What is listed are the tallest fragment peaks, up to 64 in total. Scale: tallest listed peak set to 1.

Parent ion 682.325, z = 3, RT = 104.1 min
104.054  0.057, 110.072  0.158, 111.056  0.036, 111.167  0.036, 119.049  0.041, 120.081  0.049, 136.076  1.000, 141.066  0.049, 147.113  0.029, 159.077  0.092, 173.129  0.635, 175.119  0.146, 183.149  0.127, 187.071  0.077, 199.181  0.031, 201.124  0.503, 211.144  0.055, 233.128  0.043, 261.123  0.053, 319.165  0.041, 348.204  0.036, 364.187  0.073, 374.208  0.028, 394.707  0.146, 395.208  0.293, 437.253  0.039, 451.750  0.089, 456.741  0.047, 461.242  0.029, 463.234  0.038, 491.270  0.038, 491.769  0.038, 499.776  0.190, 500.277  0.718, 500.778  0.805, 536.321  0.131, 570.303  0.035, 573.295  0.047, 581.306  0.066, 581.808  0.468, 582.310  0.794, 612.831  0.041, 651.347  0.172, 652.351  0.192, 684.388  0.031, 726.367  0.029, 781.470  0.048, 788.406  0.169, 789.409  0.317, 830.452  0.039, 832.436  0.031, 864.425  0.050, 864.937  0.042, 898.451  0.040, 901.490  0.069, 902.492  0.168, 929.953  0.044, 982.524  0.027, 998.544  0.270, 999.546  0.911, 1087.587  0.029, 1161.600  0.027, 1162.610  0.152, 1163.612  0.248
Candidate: GEMM[Oxidation]DLQHGSLFLQTH[Carbamidomethyl]K 0.35
Observed mass: 2043.953 Da
Explained peaks:
104.054	immonium M
110.072	immonium H
120.081	immonium F
147.113	y1
159.077	a2
187.071	b2
570.303	y4
612.831	y10²⁺
830.452	y6
832.436	y14-CH4SO²⁺
864.425	y14²⁺
929.953	y15²⁺
1087.587	y9

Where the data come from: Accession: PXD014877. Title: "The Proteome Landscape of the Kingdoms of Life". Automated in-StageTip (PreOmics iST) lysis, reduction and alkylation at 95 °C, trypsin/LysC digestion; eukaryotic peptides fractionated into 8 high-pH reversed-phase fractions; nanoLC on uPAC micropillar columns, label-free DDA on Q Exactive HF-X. Sample details: organism: Gallus gallus; fraction: high-pH fraction 7. enzyme=trypsin. Fragmented using HCD.